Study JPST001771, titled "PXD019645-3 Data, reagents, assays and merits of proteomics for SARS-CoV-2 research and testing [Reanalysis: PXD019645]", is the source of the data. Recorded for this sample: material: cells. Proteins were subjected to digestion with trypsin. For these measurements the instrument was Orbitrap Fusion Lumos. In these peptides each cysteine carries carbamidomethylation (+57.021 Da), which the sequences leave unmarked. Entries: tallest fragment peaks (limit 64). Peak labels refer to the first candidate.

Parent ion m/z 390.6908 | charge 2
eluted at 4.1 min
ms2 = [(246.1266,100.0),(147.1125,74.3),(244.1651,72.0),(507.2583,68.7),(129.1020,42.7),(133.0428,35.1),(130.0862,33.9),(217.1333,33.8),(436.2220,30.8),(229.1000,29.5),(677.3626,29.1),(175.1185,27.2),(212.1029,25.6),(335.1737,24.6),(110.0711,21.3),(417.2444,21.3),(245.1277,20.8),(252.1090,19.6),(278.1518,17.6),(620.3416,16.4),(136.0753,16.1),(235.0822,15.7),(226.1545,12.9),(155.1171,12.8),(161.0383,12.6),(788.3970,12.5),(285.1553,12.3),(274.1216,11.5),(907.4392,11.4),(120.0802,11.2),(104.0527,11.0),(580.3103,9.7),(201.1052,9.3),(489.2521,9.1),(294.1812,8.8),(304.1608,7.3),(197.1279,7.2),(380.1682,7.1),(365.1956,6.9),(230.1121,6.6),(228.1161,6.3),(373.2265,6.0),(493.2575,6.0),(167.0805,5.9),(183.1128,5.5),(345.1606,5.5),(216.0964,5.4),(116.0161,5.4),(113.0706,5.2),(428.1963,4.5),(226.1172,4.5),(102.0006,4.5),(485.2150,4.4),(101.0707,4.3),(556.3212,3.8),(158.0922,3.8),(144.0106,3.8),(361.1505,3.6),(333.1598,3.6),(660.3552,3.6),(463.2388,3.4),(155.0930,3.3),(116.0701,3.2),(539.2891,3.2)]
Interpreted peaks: 104.0527 (imm M), 129.1020 (y1-H2O), 130.0862 (y1-NH3), 133.0428 (a1), 147.1125 (y1), 212.1029 (int ATG-H2O), 230.1121 (int ATG), 245.1277 (y5-H2O^2+), 246.1266 (a2), 274.1216 (b2), 278.1518 (y2), 335.1737 (y3), 345.1606 (b3), 361.1505 (int ATGM), 428.1963 (b4-H2O), 436.2220 (y4), 485.2150 (b5-H2O), 489.2521 (y5-H2O), 507.2583 (y5), 620.3416 (y6)
Ranked matches: {"CLATGMK": "99%"}
Modifications: only the fixed ones | Formula: C31H57N9O10S2 | Calculated monoisotopic mass: 779.3670 Da | Explained intensity: 51% | Cleavages seen: 6 of 6 | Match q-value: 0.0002 | Measured neutral mass: 779.367 Da | Order not fixed by the main ion series: none